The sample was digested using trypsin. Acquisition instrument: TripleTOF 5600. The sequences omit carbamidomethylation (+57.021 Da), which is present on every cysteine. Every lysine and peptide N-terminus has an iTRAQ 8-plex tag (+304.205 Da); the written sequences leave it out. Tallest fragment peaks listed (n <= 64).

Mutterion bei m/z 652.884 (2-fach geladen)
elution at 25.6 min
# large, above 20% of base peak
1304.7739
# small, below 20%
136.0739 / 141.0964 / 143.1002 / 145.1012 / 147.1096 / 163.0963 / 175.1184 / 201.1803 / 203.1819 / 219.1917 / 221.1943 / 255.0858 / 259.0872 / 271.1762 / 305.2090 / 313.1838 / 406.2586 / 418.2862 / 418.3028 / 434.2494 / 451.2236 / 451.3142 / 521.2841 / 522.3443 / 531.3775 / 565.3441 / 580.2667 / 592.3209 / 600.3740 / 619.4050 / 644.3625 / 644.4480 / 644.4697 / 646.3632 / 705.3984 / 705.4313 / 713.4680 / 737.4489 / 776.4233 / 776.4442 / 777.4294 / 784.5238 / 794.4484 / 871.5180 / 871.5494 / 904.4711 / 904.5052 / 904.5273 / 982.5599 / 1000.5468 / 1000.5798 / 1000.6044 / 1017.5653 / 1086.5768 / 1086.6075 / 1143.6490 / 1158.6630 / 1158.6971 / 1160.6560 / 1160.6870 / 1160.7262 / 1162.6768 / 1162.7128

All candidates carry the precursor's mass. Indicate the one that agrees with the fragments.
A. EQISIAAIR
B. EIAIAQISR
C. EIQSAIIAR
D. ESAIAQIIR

Choice D (ESAIAQIIR).

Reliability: very strong, 99%
Peak labels: y1 = 175.1184; y5 = 600.3740; y6 = 713.4680; y8 = 871.5494; b1 = 434.2494; b2 = 521.2841; b3 = 592.3209; b4 = 705.3984; b5 = 776.4442; b6 = 904.5052; y2-17 = 271.1762; b7-17 = 1000.5468; a1 = 406.2586; precursor = 1304.7739; intact tag = 305.2090